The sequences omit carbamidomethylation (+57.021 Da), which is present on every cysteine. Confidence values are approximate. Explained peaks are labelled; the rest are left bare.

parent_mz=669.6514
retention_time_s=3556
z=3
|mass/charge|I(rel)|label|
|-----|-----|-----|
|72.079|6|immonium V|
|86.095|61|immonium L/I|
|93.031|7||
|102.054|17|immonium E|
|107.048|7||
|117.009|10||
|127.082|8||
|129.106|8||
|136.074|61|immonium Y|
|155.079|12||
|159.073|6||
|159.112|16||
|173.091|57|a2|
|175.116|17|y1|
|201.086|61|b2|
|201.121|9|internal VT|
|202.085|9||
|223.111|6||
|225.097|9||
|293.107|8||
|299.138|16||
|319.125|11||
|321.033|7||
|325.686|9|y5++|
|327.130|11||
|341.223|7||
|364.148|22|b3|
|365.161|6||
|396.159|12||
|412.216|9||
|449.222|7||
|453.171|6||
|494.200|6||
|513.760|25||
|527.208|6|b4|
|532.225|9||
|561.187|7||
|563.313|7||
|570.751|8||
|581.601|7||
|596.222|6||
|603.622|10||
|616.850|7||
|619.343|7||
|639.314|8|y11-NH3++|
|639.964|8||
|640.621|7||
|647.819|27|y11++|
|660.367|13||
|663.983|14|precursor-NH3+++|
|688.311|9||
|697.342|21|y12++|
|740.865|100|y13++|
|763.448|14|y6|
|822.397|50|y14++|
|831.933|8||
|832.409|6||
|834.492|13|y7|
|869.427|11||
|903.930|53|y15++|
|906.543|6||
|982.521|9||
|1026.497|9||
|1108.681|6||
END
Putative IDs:
1. AEYYSVTDDEALEAFKR, 99%
PTMs: none; Elemental formula: C89H131N21O32; Mass error: +2.7 ppm; Explained intensity: 62%; Bonds covered: 9 of 16; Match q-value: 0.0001; From protein: Tryptophan synthase (L484_017799, W9RBZ6); Position in protein: 400-416; Observed mass: 2005.932 Da; Residues whose order the peaks leave open: A1-E2, T7-E10, E13-K16

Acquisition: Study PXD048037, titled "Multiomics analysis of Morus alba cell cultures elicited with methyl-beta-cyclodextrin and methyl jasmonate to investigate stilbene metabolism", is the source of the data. Organism of origin: Morus alba. The sample: material: suspension culture cells; extract: total protein, phenol extraction, tryptic digest. The proteins were cleaved with trypsin. The instrument was 6550 iFunnel Q-TOF LC/MS, and the fragmentation method was CID.